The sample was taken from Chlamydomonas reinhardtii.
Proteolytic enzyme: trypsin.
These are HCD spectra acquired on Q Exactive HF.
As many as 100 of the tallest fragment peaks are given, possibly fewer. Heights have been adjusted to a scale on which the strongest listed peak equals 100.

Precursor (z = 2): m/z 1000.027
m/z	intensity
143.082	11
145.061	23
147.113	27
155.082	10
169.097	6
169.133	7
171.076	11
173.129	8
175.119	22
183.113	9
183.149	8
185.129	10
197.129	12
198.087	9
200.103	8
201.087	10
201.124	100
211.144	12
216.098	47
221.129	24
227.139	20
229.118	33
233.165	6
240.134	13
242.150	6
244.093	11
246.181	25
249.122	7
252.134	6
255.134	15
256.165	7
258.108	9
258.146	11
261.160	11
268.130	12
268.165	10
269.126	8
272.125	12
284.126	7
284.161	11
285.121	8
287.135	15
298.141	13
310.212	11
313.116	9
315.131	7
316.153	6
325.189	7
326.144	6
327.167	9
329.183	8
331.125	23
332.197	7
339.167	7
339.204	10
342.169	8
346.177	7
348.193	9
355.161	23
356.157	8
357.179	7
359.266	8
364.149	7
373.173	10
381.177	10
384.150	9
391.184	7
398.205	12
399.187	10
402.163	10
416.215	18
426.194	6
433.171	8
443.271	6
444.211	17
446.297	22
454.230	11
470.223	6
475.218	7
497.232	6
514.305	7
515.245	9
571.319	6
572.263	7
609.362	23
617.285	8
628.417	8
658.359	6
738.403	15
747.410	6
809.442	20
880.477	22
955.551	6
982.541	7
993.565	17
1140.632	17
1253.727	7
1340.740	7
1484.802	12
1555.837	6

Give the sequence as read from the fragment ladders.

The neutral mass calculated from the precursor m/z 1000.027 and charge 2+ is 1998.039 Da.

y series, reading in from the C-terminus, initial value water plus a proton (19.018):
y1 147.113: +128.095 = K
y2 246.181: +99.068 = V
y3 359.266: +113.085 = L/I
y4 446.297: +87.031 = S
y5 609.362: +163.065 = Y
y6 738.403: +129.041 = E
y7 809.442: +71.039 = A
y8 880.477: +71.035 = A
y9 993.565: +113.088 = L/I
y10 1140.632: +147.067 = F
y11 1253.727: +113.095 = L/I
y12 1340.740: +87.013 = S
y14 1484.802: +144.062 = tentatively G + S, order unknown
y15 1555.837: +71.035 = A
What is left from the last y ion to MH+: 443.21 = unidentified residues

b ladder from the N-terminus, baseline proton = 1.007:
b2 229.118: +228.111 = tentatively D + L/I, or E + V, or M + P, order unknown
b3 316.153: +87.035 = S
b4 373.173: +57.020 = G
b5 444.211: +71.038 = A
b6 515.245: +71.034 = A
b7 572.263: +57.018 = G

Across the two ladders, b 572.263 to the complement of y 1340.740: 87.05 = S

These steps get as far as {228.111}SGAAGSSLFLAAEYSLVK, leaving the gaps open. Each L may be isoleucine.

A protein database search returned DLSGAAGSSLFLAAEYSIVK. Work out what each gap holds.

228.111 = DL (calculated 228.111)
Total: 1998.031 Da calculated, 1998.039 Da from the precursor.

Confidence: very strong
Peaks accounted for:
y1: 147.113
int(SGA-H2O): 198.087
int(GAA): 200.103
a2: 201.124
int(SGA): 216.098
b2: 229.118
int(LSG-H2O): 240.134
y2: 246.181
int(LAA): 256.165
int(LSG): 258.146
int(AAE): 272.125
int(SGAA): 287.135
b3-H2O: 298.141
b3: 316.153
int(LSGA): 329.183
int(FLA): 332.197
int(SLF): 348.193
b4-H2O: 355.161
y3: 359.266
int(AEY): 364.149
b4: 373.173
a5: 416.215
b5-H2O: 426.194
b5: 444.211
y4: 446.297
b6-H2O: 497.232
b6: 515.245
b7: 572.263
y5: 609.362
y6: 738.403
y7: 809.442
y8: 880.477
y9: 993.565
y10: 1140.632
y11: 1253.727
y12: 1340.740
y14: 1484.802
y15: 1555.837